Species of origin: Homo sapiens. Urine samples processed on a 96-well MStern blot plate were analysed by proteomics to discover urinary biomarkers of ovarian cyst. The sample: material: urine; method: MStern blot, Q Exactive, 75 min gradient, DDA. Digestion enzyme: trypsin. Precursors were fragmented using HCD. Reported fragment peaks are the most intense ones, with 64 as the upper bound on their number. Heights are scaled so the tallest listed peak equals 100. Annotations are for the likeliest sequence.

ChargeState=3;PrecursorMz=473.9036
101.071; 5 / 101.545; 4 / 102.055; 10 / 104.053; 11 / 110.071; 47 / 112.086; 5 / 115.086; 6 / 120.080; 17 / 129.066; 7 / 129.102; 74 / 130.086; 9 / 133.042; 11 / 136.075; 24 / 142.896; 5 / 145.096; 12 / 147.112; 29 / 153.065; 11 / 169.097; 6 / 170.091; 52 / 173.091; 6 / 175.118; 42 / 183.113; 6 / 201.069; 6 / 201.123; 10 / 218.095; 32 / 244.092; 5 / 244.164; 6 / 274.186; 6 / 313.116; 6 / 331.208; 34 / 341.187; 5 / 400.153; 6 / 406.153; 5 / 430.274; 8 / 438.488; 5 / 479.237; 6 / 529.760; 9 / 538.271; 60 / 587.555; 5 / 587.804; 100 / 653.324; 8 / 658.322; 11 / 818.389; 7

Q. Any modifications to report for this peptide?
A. Yes. The peptide carries the following: carbamidomethylation on C6.

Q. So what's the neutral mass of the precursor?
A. With 1.00728 as the proton mass, (m/z − 1.00728) × 3 = 1418.689 Da.

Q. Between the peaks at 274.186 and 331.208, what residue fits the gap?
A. gap=57.022; residue=glycine (G); residue mass=57.021

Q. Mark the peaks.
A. 175.118 is y1 +R, 274.186 is y2 +V, 331.208 is y3 +G, 430.274 is y4 +V, 818.389 is y7 +C[Carbamidomethyl]NN, 538.271 is y9(2+) +TR, 587.804 is y10(2+) +V, 653.324 is y11(2+) +M, 479.237 is y8-NH3(2+), 529.760 is y9-NH3(2+), 218.095 is a2, 183.113 is internal VT-H2O, 201.123 is internal VT, 104.053 is imm(M), 112.086 is imm(R-NH3), 133.042 is imm(C(cam))

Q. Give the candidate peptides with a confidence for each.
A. NMVTRC[Carbamidomethyl]NNVGVR
How sure: secure, 99%

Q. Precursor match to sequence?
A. +1.3 ppm, based on a calculated m/z of 473.9030.